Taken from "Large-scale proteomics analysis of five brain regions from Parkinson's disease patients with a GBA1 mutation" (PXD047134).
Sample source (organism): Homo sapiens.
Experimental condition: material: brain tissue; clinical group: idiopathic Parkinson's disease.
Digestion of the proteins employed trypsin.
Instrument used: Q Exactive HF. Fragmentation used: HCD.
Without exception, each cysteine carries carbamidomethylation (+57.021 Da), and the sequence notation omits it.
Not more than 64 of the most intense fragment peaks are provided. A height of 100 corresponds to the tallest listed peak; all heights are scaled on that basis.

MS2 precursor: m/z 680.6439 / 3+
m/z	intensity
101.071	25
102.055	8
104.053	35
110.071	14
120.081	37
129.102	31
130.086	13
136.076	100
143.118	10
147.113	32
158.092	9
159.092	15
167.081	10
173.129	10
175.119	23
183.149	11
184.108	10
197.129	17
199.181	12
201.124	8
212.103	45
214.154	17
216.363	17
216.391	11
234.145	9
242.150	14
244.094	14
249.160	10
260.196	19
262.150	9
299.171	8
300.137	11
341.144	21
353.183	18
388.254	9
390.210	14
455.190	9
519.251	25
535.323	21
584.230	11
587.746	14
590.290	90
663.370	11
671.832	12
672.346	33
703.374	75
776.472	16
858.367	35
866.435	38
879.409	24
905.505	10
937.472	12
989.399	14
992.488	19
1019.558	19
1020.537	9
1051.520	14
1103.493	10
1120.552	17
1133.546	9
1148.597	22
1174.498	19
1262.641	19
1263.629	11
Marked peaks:
m/z 175.119: y1+
m/z 262.150: y2+
m/z 390.210: y3+
m/z 519.251: y4+
m/z 590.290: y5+
m/z 703.374: y6+
m/z 866.435: y7+
m/z 937.472: y8+
m/z 1051.520: y9+
m/z 300.137: b3+
m/z 858.367: b8+
m/z 989.399: b9+
m/z 1174.498: b11+
m/z 158.092: y1-NH3+
m/z 173.129: internal-IS-CO
m/z 201.124: internal-IS
m/z 244.094: internal-DQ
m/z 101.071: imm Q
m/z 102.055: imm E
m/z 104.053: imm M
m/z 136.076: imm Y
Candidate peptides:
  MPAISDQDMNAYLAEQSR [99%]
Modified residues: none
Error: +0.5 ppm
Bonds covered: 11 of 17
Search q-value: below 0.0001
Protein match: Plexin-A4 (PLXNA4, Q9HCM2)
Position in protein: 1821-1838
Order not shown by the fragments: M1-A3, I4-D8